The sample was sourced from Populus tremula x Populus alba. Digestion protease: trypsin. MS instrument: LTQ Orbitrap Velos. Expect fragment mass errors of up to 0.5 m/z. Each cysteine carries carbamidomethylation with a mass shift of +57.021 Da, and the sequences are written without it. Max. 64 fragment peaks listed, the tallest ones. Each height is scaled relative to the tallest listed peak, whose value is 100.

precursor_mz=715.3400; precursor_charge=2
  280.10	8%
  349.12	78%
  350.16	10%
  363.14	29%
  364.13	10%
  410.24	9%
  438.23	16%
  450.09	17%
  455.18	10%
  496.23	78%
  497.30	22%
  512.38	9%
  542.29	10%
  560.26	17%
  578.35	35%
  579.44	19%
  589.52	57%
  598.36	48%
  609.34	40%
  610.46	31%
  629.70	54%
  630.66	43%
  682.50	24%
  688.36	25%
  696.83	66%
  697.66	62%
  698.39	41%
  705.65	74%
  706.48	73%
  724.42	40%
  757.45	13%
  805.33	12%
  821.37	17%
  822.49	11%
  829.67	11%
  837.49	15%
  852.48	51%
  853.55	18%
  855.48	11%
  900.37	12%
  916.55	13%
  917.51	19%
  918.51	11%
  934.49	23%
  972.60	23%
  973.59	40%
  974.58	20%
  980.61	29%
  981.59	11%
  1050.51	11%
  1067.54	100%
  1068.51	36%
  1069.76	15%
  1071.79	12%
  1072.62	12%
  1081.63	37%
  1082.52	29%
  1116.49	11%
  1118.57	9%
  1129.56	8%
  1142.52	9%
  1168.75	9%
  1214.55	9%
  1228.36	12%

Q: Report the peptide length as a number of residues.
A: Peptide length = 12 residues.

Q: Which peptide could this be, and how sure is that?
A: YAQSQQDLFSSR - 0.99

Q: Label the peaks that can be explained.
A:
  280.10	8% unassigned
  349.12	78% y3
  350.16	10% y3 13C
  363.14	29% b3
  364.13	10% unassigned
  410.24	9% unassigned
  438.23	16% unassigned
  450.09	17% b4
  455.18	10% unassigned
  496.23	78% y4
  497.30	22% y4 13C
  512.38	9% unassigned
  542.29	10% unassigned
  560.26	17% b5-H2O
  578.35	35% b5
  579.44	19% unassigned
  589.52	57% unassigned
  598.36	48% y10²⁺
  609.34	40% y5
  610.46	31% unassigned
  629.70	54% unassigned
  630.66	43% unassigned
  682.50	24% unassigned
  688.36	25% b6-H2O
  696.83	66% unassigned
  697.66	62% unassigned
  698.39	41% unassigned
  705.65	74% unassigned
  706.48	73% unassigned
  724.42	40% y6
  757.45	13% unassigned
  805.33	12% unassigned
  821.37	17% b7
  822.49	11% b7 13C
  829.67	11% unassigned
  837.49	15% unassigned
  852.48	51% y7
  853.55	18% y7 13C
  855.48	11% unassigned
  900.37	12% unassigned
  916.55	13% b8-H2O
  917.51	19% b8-NH3
  918.51	11% b8-NH3 13C
  934.49	23% b8
  972.60	23% unassigned
  973.59	40% unassigned
  974.58	20% unassigned
  980.61	29% y8
  981.59	11% y8 13C
  1050.51	11% y9-NH3
  1067.54	100% y9
  1068.51	36% y9 13C
  1069.76	15% unassigned
  1071.79	12% unassigned
  1072.62	12% unassigned
  1081.63	37% b9
  1082.52	29% b9 13C
  1116.49	11% unassigned
  1118.57	9% unassigned
  1129.56	8% unassigned
  1142.52	9% unassigned
  1168.75	9% b10
  1214.55	9% unassigned
  1228.36	12% unassigned

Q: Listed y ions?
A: y3, y4, y5, y6, y7, y8, y9 and y10.